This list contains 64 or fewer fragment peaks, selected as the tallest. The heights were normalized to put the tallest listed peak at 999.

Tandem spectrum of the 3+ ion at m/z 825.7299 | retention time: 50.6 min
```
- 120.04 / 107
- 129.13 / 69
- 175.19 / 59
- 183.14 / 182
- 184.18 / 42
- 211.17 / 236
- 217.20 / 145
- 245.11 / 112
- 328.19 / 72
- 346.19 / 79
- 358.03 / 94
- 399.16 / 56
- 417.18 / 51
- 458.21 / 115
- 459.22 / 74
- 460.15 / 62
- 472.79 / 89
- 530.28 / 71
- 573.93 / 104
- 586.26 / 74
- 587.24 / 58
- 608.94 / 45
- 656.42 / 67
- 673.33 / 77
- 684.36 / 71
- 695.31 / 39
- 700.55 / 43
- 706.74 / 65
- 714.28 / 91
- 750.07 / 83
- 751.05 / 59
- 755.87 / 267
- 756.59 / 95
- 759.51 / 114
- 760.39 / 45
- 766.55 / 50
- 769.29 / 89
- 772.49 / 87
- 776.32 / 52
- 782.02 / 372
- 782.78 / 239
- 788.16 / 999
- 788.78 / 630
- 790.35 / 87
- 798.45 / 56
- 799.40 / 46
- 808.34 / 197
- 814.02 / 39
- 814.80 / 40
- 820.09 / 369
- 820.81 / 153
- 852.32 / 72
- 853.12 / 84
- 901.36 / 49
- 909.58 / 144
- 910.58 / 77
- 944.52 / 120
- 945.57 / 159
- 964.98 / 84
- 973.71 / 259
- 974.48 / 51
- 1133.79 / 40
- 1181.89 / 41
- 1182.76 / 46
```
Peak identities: y(1) at 175.19, y(4) at 458.21, y(5) at 586.26, y(6) at 714.28, y(8) at 944.52, y(8)++ at 472.79, y(10)++ at 573.93, y(12)++ at 695.31, y(13)++ at 759.51, y(15)++ at 852.32, y(16)++ at 909.58, y(18)++ at 973.71, y(21)+++ at 755.87, y(22)+++ at 788.16, b(2) at 211.17, b(5) at 530.28, b(8) at 772.49, b(15)++ at 766.55, b(18)++ at 945.57, y(22)-H2O+++ at 782.02, b(13)-H2O++ at 656.42, a(2) at 183.14, b(3) or y(6)++ at 358.03, b(16)-NH3++ or b(16)-H2O++ at 808.34, precursor-H2O+++ at 820.09, Imm-F at 120.04
Peptide candidates:
- LPFTAGANGEQKDSDTEKQGPER [very high, 99%]
PTMs: none | Formula: C103H163N31O40 | Monoisotopic mass: 2474.1674 Da | Error: +0.2 ppm | Observed mass: 2474.168 Da | Order not fixed by the main ion series: F3-A5, G6-A7, G9-E10, K12-D13, S14-D15, T16-E17, G20-E22

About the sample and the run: Digestion: trypsin. Fragmentation by HCD. Fragments were measured at unit resolution, so match them within 0.5 m/z.